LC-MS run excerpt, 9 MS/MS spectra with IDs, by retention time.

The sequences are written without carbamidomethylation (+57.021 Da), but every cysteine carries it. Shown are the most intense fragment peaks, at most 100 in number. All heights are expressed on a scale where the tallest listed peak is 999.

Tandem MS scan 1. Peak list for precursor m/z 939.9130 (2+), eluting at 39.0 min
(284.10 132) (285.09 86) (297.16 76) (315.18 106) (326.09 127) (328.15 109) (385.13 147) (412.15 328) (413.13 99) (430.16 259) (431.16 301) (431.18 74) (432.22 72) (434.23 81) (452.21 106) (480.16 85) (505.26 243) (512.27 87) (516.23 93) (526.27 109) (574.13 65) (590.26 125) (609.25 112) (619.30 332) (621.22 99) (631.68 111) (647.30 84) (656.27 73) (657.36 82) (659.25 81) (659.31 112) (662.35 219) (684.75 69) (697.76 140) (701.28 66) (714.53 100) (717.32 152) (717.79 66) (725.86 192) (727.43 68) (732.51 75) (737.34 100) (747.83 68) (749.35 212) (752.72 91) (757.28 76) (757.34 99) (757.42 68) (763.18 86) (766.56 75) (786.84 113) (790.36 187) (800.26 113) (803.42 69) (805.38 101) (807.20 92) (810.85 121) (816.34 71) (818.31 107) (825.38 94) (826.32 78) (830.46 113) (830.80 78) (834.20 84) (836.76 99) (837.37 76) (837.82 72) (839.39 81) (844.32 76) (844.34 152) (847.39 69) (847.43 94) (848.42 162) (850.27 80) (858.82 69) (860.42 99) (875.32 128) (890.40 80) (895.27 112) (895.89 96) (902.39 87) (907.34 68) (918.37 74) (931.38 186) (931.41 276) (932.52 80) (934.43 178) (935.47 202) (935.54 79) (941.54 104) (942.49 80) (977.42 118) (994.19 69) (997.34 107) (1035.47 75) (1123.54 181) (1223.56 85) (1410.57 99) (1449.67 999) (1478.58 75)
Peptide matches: {"NGEEPETSTSVENAESAK": "secure"}
Fragment annotation:
412.15  b4-H2O
413.13  b4-NH3
430.16  b4
434.23  y4
505.26  y5
516.23  internal-PETST
619.30  y6
757.28  b7
826.32  b8-H2O
844.34  b8
847.43  y8
931.41  precursor-NH3^2+
934.43  y9
1223.56  y12
1449.67  y14

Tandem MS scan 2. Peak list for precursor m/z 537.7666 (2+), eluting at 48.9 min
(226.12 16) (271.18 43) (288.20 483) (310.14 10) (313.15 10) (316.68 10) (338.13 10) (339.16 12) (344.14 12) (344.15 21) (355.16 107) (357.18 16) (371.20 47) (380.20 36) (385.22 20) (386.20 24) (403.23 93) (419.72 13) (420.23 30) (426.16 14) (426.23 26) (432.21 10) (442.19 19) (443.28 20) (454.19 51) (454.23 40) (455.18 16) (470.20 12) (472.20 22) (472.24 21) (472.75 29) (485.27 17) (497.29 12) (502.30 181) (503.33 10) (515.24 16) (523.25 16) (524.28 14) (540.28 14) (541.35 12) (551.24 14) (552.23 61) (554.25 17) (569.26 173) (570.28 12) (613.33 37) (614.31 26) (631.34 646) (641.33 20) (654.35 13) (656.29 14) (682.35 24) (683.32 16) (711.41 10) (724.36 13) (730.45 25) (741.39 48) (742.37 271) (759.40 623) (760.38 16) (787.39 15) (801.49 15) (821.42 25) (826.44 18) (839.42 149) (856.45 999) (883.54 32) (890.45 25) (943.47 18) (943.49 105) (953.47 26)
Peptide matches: {"MSPQEVDLR": "secure"}
Fragment annotation:
226.12  internal-PQ
271.18  y2-NH3
288.20  y2
344.14  internal-EVD
355.16  internal-PQE
371.20  y6-H2O^2+
380.20  y6^2+
385.22  y3-H2O
403.23  y3
419.72  y7-H2O^2+
442.19  internal-SPQE
454.23  internal-PQEV
472.20  internal-QEVD
472.24  y8^2+
485.27  y4-NH3
502.30  y4
569.26  internal-PQEVD
613.33  y5-H2O
614.31  y5-NH3
631.34  y5
741.39  y6-H2O
742.37  y6-NH3
759.40  y6
839.42  y7-NH3
856.45  y7
943.49  y8

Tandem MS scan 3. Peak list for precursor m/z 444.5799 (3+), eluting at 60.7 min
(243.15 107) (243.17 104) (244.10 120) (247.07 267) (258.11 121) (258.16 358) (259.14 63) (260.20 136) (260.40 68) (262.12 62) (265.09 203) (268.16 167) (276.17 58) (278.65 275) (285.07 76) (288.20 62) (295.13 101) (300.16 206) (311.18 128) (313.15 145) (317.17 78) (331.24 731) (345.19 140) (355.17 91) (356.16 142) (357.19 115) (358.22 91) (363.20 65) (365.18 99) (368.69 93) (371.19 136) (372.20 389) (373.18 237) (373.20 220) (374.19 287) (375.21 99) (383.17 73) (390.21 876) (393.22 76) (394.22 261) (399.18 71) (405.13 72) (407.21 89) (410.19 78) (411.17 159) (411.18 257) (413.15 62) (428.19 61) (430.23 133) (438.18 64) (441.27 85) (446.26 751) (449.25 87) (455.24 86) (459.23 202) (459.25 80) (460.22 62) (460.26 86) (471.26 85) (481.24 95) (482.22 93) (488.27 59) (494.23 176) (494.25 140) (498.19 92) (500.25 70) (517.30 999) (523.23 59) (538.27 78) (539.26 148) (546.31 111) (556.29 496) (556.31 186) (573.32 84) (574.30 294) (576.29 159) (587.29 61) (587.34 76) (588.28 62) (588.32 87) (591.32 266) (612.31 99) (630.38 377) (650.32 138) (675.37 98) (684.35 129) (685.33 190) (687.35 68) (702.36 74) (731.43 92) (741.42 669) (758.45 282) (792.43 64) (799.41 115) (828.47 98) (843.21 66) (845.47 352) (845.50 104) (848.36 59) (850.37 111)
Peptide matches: {"KFNPSQIADAIK": "secure"}
Fragment annotation:
243.17  y2-NH3
258.16  b2-H2O
259.14  b2-NH3
260.20  y2
262.12  internal-FN
276.17  b2
278.65  b5-H2O^2+
300.16  internal-IAD
331.24  y3
371.19  internal-IADA
372.20  b3-H2O
373.18  b3-NH3
390.21  b3
446.26  y4
517.30  y5
546.31  a5
556.29  b5-H2O
574.30  b5
630.38  y6
684.35  b6-H2O
685.33  b6-NH3
702.36  b6
741.42  y7-NH3
758.45  y7
845.47  y8

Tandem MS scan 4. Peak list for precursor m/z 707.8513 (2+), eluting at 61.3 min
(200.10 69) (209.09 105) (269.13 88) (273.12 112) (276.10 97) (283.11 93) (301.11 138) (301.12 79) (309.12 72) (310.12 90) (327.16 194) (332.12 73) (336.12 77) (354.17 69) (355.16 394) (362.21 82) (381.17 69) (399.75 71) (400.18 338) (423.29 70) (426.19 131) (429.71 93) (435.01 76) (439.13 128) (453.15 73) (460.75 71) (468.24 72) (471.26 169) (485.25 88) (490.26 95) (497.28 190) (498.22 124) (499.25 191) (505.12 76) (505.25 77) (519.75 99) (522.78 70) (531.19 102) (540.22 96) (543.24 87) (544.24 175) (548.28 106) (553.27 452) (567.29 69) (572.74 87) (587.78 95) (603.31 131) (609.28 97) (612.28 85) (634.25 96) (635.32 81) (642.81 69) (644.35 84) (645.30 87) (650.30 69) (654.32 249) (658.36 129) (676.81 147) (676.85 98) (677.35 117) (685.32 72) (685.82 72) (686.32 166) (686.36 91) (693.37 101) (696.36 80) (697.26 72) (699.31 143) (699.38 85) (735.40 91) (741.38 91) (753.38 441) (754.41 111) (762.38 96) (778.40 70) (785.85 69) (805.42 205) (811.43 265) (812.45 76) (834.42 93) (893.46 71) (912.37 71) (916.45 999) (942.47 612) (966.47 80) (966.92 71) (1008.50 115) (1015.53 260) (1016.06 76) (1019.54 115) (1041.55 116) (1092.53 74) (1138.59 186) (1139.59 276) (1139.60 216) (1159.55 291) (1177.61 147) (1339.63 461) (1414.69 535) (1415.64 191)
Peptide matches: {"GGGEVVYVTGSFSR": "probable"}
Fragment annotation:
301.12  b4
362.21  internal-VVY
400.18  b5
471.26  a6
499.25  b6
553.27  y5
654.32  y6
753.38  y7
916.45  y8
1015.53  y9
1414.69  precursor

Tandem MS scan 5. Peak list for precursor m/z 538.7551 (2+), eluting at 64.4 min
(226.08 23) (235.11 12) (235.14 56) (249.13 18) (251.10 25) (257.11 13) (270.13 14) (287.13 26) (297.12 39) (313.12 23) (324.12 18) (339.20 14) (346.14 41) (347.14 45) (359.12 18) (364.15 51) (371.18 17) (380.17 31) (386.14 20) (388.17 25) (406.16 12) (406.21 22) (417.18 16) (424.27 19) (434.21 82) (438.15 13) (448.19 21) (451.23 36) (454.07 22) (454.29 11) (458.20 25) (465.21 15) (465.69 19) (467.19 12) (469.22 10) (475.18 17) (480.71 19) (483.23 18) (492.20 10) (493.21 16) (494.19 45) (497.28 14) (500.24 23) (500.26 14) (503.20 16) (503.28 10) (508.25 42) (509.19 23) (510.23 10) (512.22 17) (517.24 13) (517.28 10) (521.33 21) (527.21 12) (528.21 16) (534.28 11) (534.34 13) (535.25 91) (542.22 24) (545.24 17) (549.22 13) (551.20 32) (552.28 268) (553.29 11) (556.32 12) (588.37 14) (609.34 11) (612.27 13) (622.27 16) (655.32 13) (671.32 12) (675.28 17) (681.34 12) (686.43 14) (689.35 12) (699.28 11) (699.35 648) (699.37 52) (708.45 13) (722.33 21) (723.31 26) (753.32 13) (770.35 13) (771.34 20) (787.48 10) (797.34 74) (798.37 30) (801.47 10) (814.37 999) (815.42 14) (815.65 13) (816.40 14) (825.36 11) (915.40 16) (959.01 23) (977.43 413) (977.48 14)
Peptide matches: {"VYDFTFER": "secure"}
Fragment annotation:
235.14  a2
287.13  y2-NH3
364.15  internal-DFT
434.21  y3-NH3
451.23  y3
480.71  y7-NH3^2+
527.21  internal-YDFT
534.28  y4-H2O
535.25  y4-NH3
552.28  y4
681.34  y5-H2O
699.35  y5
797.34  y6-NH3
814.37  y6
977.43  y7

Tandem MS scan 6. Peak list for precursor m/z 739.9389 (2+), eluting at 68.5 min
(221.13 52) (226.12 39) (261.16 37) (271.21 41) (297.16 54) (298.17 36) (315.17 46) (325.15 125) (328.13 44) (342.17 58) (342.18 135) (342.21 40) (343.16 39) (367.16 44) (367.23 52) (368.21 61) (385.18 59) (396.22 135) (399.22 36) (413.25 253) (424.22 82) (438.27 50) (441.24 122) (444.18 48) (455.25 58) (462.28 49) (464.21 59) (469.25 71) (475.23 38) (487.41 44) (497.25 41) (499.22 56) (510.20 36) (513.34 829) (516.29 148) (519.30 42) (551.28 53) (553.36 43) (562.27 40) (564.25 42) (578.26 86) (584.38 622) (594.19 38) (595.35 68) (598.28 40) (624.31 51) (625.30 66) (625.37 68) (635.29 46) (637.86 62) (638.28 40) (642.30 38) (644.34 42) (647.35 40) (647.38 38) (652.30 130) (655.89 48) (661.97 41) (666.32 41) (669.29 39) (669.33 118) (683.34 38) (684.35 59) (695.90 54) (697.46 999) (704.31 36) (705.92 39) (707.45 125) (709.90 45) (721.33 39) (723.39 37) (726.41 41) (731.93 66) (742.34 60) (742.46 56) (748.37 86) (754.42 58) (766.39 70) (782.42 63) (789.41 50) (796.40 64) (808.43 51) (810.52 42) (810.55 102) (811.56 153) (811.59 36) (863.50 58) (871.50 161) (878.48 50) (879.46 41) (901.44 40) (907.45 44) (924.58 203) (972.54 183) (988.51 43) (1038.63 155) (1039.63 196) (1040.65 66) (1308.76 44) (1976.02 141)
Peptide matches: {"AVGNVNNIIAPAVVK": "secure"}
Fragment annotation:
325.15  b4-NH3
342.18  b4
367.23  internal-PAVV
413.25  a5
424.22  b5-NH3
441.24  b5
513.34  y5
584.38  y6
652.30  b7-NH3
669.33  b7
695.90  y14-NH3^2+
697.46  y7
754.42  a8
782.42  b8
810.55  y8
878.48  b9-NH3
924.58  y9
1038.63  y10
1039.63  y10 M+1
1308.76  y13

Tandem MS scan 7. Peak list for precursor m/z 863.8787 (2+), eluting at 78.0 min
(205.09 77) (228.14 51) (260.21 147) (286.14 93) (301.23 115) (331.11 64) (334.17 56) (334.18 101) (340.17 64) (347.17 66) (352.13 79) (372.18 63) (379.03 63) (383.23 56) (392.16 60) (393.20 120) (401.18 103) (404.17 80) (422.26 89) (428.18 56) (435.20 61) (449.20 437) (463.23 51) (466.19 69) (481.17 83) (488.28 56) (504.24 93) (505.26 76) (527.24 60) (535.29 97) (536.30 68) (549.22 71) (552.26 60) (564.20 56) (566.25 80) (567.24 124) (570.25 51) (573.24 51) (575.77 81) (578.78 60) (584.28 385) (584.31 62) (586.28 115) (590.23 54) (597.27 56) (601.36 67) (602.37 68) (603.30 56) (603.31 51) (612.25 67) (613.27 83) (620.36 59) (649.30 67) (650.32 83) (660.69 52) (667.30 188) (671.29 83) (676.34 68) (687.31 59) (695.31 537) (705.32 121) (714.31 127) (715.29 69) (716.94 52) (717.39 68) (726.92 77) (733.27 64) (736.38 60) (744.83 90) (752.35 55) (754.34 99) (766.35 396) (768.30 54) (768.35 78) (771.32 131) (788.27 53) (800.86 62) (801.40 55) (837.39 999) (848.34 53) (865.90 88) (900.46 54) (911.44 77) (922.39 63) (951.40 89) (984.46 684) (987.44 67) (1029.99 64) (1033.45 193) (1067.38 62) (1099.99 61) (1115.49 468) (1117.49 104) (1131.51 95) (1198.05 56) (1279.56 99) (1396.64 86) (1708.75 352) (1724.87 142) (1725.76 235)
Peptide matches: {"YGLDYMFAACSTTAR": "secure"}
Fragment annotation:
334.18  b3
449.20  b4
535.29  y5
695.31  y6
744.83  y13-H2O^2+
766.35  y7
837.39  y8
984.46  y9
1115.49  y10

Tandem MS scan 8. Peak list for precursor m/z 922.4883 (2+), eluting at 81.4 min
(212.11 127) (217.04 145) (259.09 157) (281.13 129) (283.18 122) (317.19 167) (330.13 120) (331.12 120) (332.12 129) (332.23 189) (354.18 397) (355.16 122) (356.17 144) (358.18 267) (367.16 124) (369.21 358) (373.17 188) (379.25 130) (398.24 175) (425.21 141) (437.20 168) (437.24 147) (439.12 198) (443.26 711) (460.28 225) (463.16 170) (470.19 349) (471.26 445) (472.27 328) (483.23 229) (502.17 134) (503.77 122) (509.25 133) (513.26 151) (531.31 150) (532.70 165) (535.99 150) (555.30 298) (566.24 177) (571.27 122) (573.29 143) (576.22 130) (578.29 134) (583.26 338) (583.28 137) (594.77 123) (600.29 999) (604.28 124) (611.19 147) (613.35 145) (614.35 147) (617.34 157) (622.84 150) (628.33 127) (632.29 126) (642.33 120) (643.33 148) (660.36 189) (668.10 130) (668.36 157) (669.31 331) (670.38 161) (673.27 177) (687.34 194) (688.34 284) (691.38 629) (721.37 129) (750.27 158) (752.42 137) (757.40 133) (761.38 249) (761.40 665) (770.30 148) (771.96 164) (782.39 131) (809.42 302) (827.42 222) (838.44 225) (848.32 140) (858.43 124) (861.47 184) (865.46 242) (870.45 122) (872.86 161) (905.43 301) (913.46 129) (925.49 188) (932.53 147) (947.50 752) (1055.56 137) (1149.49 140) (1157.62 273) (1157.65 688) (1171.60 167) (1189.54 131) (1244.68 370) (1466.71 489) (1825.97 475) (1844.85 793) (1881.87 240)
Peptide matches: {"NLSGVESPISVTAEELAK": "probable"}
Fragment annotation:
330.13  internal-AEE
354.18  b4-H2O
355.16  b4-NH3
373.17  internal-SGVE
443.26  a5
460.28  y4
471.26  b5
583.28  b6-NH3
600.29  b6
622.84  y12^2+
643.33  y6-NH3
660.36  y6
669.31  b7-H2O
687.34  b7
761.40  y7
865.46  y17^2+
947.50  y9
1157.65  y11
1244.68  y12

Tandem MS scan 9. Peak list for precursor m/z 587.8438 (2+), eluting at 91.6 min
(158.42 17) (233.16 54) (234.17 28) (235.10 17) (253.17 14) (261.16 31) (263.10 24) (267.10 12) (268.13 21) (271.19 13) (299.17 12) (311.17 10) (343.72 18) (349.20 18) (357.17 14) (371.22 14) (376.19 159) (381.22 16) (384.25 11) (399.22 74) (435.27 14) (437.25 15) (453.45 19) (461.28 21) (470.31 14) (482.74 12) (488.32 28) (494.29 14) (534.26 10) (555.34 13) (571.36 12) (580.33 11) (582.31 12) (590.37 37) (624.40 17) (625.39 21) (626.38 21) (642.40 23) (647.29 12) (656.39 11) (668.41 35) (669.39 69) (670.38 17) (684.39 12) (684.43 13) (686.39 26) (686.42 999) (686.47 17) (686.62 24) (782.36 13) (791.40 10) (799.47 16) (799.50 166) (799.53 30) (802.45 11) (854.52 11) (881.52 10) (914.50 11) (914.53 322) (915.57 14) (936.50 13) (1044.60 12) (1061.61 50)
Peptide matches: {"LFDIPTSLLR": "secure"}
Fragment annotation:
261.16  b2
343.72  y6^2+
376.19  b3
399.22  internal-IPTS
470.31  y4-H2O
488.32  y4
571.36  y5-H2O
668.41  y6-H2O
669.39  y6-NH3
686.42  y6
799.50  y7
914.53  y8
1061.61  y9

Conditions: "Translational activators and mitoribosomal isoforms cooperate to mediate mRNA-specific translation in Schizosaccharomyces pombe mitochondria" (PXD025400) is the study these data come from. The sample material stems from Schizosaccharomyces pombe 927. The enzyme used for digestion was trypsin. Instrument used: timsTOF Pro.